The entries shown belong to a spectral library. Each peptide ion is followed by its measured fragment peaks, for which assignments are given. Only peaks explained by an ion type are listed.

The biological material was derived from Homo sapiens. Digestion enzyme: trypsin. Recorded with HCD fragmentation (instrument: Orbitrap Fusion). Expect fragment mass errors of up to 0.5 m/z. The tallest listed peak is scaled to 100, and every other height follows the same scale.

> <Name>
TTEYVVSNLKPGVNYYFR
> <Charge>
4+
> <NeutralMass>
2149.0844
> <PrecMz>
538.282
m/z,интенсивность,отнесение
136.05,62.0,immonium Y
175.17,42.0,y1+
314.11,33.0,b3-H2O+
322.21,24.0,y2+
332.16,34.8,b3+
431.32,10.6,y6++
467.24,12.3,y3-H2O+ or a4+
477.20,13.1,b4-H2O+
485.25,31.4,y3+
486.40,12.9,y3+ 13C
495.24,29.6,b4+
508.39,17.8,y8++
594.33,22.1,b5+
648.41,24.4,y4+
729.58,12.7,y12++
745.36,9.9,y5-NH3+
762.29,19.2,y5+
918.48,9.8,y7+
1015.60,100.0,y8+
1016.62,56.1,y8+ 13C
//
ID confidence: secure

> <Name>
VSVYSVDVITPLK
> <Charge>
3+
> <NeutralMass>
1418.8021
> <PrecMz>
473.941
m/z,интенсивность,отнесение
129.09,30.3,y1-H2O+
136.08,39.2,immonium Y
147.05,51.3,y1+
159.10,35.8,a2+
187.11,53.4,b2+
260.22,75.6,y2+
340.24,10.9,y3-NH3+
357.26,100.0,y3+
358.29,29.7,y3+ 13C
421.22,13.7,a4+
458.30,59.5,y4+
459.28,22.4,y4+ 13C
518.32,18.5,b5-H2O+
536.37,12.6,b5+
571.43,38.1,y5+
628.34,12.8,b12-H2O++
670.47,21.0,y6+
785.51,32.3,y7+
786.47,18.9,y7+ 13C
//
ID confidence: secure

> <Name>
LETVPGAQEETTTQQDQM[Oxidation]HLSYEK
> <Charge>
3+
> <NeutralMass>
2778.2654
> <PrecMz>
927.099
m/z,интенсивность,отнесение
130.08,6.6,y1-NH3+
147.07,8.9,y1+
215.12,29.3,a2+
243.12,69.6,b2+
276.06,7.9,y2+
326.23,95.7,b3-H2O+
344.22,63.3,b3+
415.37,6.7,a4+
425.33,20.2,b4-H2O+
439.32,12.3,y3+
526.32,32.2,y4+
527.40,13.4,y4+ 13C
639.37,15.4,y5+
776.48,12.6,y6+
779.95,19.8,y20+++
906.39,9.2,y7-NH3+
923.50,8.4,y7+
1047.65,7.1,y17-H2O++
1051.65,7.0,y8+
1092.11,9.3,y18++
1160.20,15.9,y20-H2O++
1166.63,9.1,y9+
1169.39,100.0,y20++
1277.62,8.6,y10-NH3+
1294.65,9.7,y10+
1295.59,7.6,y10+ 13C
1523.83,9.5,y12+
1524.86,6.5,y12+ 13C
//
ID confidence: secure

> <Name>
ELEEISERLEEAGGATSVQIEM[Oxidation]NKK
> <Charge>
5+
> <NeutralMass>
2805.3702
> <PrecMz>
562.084
m/z,интенсивность,отнесение
129.15,76.5,y1-H2O+
147.13,26.4,y1+
215.13,100.0,a2+
225.12,61.3,b2-H2O+
243.15,49.1,b2+
372.16,29.9,b3+
483.24,27.3,b4-H2O+
503.38,46.7,y8++
536.23,24.0,y4+
547.02,63.6,y9++
597.45,60.6,y10++
661.71,38.1,y12++
665.35,49.8,y5+
778.44,57.8,y6+
889.46,29.2,y7-NH3+
906.55,47.6,y7+
986.51,30.0,b8+
//
ID confidence: secure

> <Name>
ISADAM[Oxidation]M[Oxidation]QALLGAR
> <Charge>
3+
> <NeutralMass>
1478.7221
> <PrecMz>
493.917
m/z,интенсивность,отнесение
173.14,29.3,a2+
175.13,34.7,y1+
201.12,26.8,b2+
286.16,17.3,y3-NH3+
303.20,79.1,y3+
376.82,18.5,b7++
399.26,14.2,y4-NH3+
416.27,89.5,y4+
417.36,20.9,y4+ 13C
458.26,13.1,b5+
529.41,100.0,y5+
530.33,24.8,y5+ 13C
600.41,81.9,y6+
601.45,18.8,y6+ 13C
605.29,11.2,b6+
728.50,46.2,y7+
729.48,13.8,y7+ 13C
858.49,8.7,y8-NH3+
875.61,16.4,y8+
//
ID confidence: secure

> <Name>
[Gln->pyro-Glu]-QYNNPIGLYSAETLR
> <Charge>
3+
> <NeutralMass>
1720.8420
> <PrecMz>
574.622
m/z,интенсивность,отнесение
136.07,100.0,immonium Y
175.04,25.2,y1+
247.06,19.0,a2+
275.13,12.7,b2+
288.22,18.7,y2+
389.28,35.4,y3+
475.22,16.8,a4+
486.23,16.3,b4-NH3+
500.35,11.3,y4-H2O+
503.19,35.9,b4+
518.25,47.5,y4+
571.38,13.0,y5-H2O+
589.36,51.9,y5+
590.36,10.7,y5+ 13C
600.35,11.8,b5+
676.39,83.1,y6+
677.43,35.1,y6+ 13C
685.37,16.5,a6+
696.35,11.4,b6-NH3+
713.33,14.2,b6+
770.43,15.3,b7+
774.41,12.9,b14++
839.53,30.6,y7+
840.51,16.3,y7+ 13C
1009.62,31.1,y9+
1010.51,13.0,y9+ 13C
//
ID confidence: secure